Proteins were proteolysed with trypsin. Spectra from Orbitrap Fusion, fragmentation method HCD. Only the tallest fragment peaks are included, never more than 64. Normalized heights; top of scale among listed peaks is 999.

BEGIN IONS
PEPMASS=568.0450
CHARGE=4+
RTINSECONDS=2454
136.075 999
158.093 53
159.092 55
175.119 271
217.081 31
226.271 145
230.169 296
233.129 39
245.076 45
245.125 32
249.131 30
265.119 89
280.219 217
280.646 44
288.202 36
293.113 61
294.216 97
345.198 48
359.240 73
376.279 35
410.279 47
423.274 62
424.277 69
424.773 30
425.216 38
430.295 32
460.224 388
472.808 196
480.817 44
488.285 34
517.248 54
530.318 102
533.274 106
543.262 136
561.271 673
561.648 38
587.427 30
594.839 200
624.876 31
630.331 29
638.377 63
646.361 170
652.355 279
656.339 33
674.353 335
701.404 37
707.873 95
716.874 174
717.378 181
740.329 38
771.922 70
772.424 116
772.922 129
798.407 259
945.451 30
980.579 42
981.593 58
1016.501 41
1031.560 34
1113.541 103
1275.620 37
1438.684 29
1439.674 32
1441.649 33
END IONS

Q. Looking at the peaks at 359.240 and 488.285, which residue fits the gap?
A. A gap of 129.045 fits glutamate (E), residue mass 129.043.

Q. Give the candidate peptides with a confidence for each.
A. (+229.16)-DDTIYEDEDVK(+229.16)EAIR
Assignment confidence: 99%

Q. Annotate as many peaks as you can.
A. 136.075 (immonium Y); 158.093 (y1-NH3+); 175.119 (y1+); 217.081 (int. DT); 230.169 (whole tag); 245.076 (int. ED); 265.119 (int. YE-CO); 288.202 (y2+); 293.113 (int. YE); 345.198 (b1+); 359.240 (y3+); 423.274 (y5++); 460.224 (b2+); 472.808 (y6++); 488.285 (y4+); 530.318 (y7++); 533.274 (a3+); 543.262 (b3-H2O+); 561.271 (b3+); 594.839 (y8++); 646.361 (a4+); 652.355 (y9++); 656.339 (b4-H2O+); 674.353 (b4+); 701.404 (int. EDVK(+229.16)); 707.873 (y10-H2O++); 716.874 (y10++); 717.378 (y10++ iso1); 798.407 (y11++)

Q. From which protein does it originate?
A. Cytochrome b-c1 complex subunit 7 (UQCRB, P14927), residues 35 to 49.

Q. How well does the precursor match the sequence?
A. theoretical_mz=568.0455; error=-0.8 ppm.

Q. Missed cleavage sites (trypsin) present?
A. Number missed: 1, directly after K11.

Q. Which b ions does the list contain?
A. b1, b2, b3 and b4.